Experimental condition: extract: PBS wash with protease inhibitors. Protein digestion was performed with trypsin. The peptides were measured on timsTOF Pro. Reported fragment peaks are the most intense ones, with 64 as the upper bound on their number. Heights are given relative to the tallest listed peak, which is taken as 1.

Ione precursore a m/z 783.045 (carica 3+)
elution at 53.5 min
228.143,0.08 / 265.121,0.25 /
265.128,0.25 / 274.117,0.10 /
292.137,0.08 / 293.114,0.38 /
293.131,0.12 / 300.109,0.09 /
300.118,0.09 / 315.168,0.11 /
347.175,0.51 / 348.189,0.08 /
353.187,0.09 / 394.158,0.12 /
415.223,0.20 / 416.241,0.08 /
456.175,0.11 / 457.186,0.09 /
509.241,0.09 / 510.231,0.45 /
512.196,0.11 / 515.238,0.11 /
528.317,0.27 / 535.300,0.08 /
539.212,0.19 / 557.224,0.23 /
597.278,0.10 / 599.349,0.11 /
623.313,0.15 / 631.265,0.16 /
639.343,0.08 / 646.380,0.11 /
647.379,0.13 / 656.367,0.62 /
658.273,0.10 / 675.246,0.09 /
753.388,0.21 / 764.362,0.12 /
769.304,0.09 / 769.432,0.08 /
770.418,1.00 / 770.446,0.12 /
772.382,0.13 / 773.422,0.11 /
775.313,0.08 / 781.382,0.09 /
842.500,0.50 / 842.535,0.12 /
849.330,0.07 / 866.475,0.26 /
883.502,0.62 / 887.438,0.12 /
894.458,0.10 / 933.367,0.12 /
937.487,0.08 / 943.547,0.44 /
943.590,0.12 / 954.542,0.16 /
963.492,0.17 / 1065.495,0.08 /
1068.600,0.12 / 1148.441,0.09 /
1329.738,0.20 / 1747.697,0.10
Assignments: 415.223 y4, 528.317 y5 +I, 599.349 y6 +A, 656.367 y7 +G, 770.418 y8 +N, 883.502 y9 +L, 954.542 y10 +A, 1068.600 y11 +N, 293.114 b2 +YE, 456.175 b3 +Y, 557.224 b4 +T, 849.330 b6 +YE, 639.343 y7-NH3, 753.388 y8-NH3, 866.475 y9-NH3, 887.438 y17-NH3²⁺, 539.212 b4-H2O, 1148.441 b9-H2O, 265.121 a2, 315.168 internal-SLN
Suggested sequence: YEYTYETESLNALNGAINGPK
Match confidence: 99%
PTMs: none; Matched intensity: 45%; Backbone bonds with an ion: 12 of 20